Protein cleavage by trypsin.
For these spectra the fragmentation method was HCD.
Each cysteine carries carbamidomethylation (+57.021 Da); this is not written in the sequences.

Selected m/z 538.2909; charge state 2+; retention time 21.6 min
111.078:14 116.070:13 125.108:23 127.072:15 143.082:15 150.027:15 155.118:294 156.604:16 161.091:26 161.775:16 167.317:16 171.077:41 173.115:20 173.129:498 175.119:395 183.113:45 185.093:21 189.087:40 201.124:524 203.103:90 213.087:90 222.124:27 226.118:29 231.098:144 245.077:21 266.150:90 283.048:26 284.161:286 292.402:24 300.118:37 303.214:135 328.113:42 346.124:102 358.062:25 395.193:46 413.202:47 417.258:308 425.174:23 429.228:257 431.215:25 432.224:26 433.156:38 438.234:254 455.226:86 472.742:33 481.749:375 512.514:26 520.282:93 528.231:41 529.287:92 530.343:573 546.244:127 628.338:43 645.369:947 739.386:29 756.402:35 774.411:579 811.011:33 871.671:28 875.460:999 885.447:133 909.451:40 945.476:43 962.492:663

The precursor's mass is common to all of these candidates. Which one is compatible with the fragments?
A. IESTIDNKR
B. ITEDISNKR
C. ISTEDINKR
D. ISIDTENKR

It's C: ISTEDINKR. Matches among the b and y ions: 7 for A, 5 for B, 13 for C and 9 for D.

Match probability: 99%
Labelled peaks: 875.460 y7 | 645.369 y5 | 962.492 y8 | 774.411 y6 | 530.343 y4 | 201.124 b2 | 173.129 a2 | 175.119 y1 | 481.749 y8^2 | 417.258 y3 | 284.161 b3-18 | 429.228 y7-18^2 | 438.234 y7^2 | 231.098 internal-TE | 303.214 y2 | 546.244 b5 | 346.124 internal-TED | 529.287 precursor-18^2 | 203.103 internal-TE-28 | 213.087 internal-TE-18 | 413.202 b4-18 | 183.113 b2-18 | 628.338 y5-17 | 328.113 internal-TED-18 | 528.231 b5-18 | 171.077 internal-ST-18 | 189.087 internal-ST | 433.156 internal-STED | 756.402 y6-18 | 472.742 y8-18^2 | 161.091 internal-ST-28 | 431.215 b4 | 245.077 internal-ED